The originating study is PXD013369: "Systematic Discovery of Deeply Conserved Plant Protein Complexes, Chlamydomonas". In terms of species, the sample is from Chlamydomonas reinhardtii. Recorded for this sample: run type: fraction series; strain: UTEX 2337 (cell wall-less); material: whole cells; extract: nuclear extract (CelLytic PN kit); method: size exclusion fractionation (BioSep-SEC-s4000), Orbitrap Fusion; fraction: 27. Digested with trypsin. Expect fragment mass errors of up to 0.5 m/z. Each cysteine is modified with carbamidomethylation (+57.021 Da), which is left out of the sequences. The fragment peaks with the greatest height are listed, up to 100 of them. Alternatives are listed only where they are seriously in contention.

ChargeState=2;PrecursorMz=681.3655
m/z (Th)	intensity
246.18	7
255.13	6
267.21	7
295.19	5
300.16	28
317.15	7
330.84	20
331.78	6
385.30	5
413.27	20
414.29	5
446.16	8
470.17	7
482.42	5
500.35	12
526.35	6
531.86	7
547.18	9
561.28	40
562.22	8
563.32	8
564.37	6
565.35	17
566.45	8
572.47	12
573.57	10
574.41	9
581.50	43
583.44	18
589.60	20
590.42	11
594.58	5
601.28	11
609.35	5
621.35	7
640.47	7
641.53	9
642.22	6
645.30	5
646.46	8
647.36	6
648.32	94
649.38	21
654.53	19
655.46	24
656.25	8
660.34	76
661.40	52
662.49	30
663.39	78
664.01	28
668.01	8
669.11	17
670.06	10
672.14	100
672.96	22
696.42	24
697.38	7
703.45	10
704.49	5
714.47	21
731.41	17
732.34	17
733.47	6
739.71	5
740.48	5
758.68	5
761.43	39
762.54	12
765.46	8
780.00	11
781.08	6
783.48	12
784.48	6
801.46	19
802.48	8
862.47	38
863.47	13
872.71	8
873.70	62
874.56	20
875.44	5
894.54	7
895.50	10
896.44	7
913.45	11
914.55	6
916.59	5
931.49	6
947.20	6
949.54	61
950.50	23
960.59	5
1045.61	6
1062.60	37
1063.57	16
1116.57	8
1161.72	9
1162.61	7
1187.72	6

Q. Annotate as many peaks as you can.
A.
  246.18 y2 +AR
  317.15 y3 +A
  446.16 y4 +E
  561.28 y5 +D
  648.32 y6 +S
  761.43 y7 +L
  862.47 y8 +T
  949.54 y9 +S
  1062.60 y10 +L
  531.86 y10^2+
  1161.72 y11 +V
  581.50 y11^2+
  413.27 b4
  500.35 b5 +S
  601.28 b6 +T
  714.47 b7 +L
  801.46 b8 +S
  916.59 b9 +D
  1045.61 b10 +E
  1116.57 b11 +A
  1187.72 b12 +A
  931.49 y9-H2O
  482.42 b5-H2O
  583.44 b6-H2O
  696.42 b7-H2O
  783.48 b8-H2O
  385.30 a4
  300.16 b3 or y3-NH3
  672.14 parent-H2O^2+
  414.29 b4 isotope
  562.22 y5 isotope
  649.38 y6 isotope
  697.38 b7-H2O isotope
  762.54 y7 isotope
  784.48 b8-H2O isotope
  802.48 b8 isotope
  863.47 y8 isotope
  950.50 y9 isotope
  1063.57 y10 isotope
  1162.61 y11 isotope

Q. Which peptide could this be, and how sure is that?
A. SLVLSTLSDEAAR, probability 99%

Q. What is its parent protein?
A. Non-structural maintenance of chromosomes element 1 homolog (CHLRE_03g181650v5, A0A2K3DXU5), residues 154 to 166.

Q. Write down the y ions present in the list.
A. y2, y3, y4, y5, y6, y7, y8, y9, y10 and y11.

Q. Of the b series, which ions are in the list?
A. b4, b5, b6, b7, b8, b9, b10, b11 and b12.

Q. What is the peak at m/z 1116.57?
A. The m/z 1116.57 peak is b11, meaning the first 11 residues (SLVLSTLSDEA), charge 1+.